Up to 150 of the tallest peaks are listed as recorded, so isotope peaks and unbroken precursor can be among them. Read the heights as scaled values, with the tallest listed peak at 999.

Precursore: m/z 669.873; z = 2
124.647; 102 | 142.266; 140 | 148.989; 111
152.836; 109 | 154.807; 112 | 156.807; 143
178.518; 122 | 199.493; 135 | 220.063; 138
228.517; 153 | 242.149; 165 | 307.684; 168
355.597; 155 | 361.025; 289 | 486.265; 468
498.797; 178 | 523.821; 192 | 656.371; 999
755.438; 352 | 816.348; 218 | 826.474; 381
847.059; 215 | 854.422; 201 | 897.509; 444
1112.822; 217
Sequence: EALQAAVGLPVDR
Reliability: 90%
Molecular formula: C58H99N17O19 | Intensity explained: 48% | Backbone bonds with an ion: 5 of 12 | Precursor neutral mass: 1337.731 Da | Order taken from the database: E1-Q4, G8-L9, P10-R13
Assigned peaks: 656.37: y6; 486.27: y4; 897.51: y9; 826.47: y8; 755.44: y7; 242.15: LQ internal

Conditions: organism=Arabidopsis thaliana. The sample: strain: Col-0; extract: anti-YFP co-immunoprecipitate. Proteins were proteolysed with trypsin. The experiment used Q Exactive as its mass spectrometer. Where isotope peaks gave a fragment's charge, it was converted to its singly charged m/z.